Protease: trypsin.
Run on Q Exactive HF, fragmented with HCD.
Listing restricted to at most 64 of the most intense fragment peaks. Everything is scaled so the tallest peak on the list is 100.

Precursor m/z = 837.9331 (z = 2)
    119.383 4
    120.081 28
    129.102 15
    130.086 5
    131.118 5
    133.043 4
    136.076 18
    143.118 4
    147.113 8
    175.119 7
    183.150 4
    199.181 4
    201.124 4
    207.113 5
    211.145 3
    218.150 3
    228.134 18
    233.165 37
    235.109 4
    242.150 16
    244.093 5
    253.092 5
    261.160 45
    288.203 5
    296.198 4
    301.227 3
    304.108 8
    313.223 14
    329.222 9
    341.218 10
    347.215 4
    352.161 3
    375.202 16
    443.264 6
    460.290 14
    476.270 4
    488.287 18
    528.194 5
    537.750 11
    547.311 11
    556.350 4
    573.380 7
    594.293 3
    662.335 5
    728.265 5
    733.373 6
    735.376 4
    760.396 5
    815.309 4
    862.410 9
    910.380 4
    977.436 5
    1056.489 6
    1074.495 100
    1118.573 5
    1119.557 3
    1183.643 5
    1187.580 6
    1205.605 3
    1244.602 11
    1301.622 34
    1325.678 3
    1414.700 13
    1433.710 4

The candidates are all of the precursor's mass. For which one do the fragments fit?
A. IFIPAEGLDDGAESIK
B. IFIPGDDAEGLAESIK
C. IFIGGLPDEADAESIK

The answer is C. b and y ions matched: 6 for A, 6 for B and 16 for C.

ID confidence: near certain
Assigned peaks:
147.113  y1 +K
476.270  y4 +ESI
547.311  y5 +A
662.335  y6 +D
733.373  y7 +A
862.410  y8 +E
977.436  y9 +D
1074.495  y10 +P
537.750  y10²⁺
1187.580  y11 +L
594.293  y11²⁺
1244.602  y12 +G
1301.622  y13 +G
1414.700  y14 +I
261.160  b2 +IF
488.287  b5 +IGG
129.102  y1-H2O
130.086  y1-NH3
329.222  y3-H2O
1056.489  y10-H2O
233.165  a2
460.290  a5
183.150  int LP-CO
201.124  int SI
211.145  int LP
228.134  int IGG
341.218  int IGGL
375.202  int FIGG
528.194  int PDEAD
120.081  F immonium